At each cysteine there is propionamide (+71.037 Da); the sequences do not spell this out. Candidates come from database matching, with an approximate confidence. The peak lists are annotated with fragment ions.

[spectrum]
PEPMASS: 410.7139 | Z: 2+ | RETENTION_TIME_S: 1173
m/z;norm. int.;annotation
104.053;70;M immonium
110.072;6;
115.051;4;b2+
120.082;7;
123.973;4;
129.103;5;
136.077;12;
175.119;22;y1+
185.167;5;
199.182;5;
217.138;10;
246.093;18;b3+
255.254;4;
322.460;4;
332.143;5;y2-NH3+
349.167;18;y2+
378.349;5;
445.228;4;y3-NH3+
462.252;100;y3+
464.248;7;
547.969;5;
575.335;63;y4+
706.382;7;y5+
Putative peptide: GGMILCR - 0.99
Mods: only the fixed ones
Elemental formula: C33H61N11O9S2
Theoretical neutral mass: 819.4095 Da
Error: +4.5 ppm
Bonds covered: 5 of 6
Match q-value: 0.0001

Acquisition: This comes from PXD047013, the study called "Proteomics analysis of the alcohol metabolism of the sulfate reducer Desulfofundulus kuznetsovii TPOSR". The origin of the sample is Desulfofundulus sp. TPOSR. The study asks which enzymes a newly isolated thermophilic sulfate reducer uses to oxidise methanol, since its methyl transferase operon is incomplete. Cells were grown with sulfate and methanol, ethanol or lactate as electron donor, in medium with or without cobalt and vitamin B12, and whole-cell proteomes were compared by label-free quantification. Experimental condition: strain: TPOSR (DSM 110707); genome: GCF_011393055.1; material: cells; treatment: lactate (20 mM) as electron donor; time: mid-exponential phase. Digestion protease: trypsin. Instrument and fragmentation method: Orbitrap Exploris 480, HCD.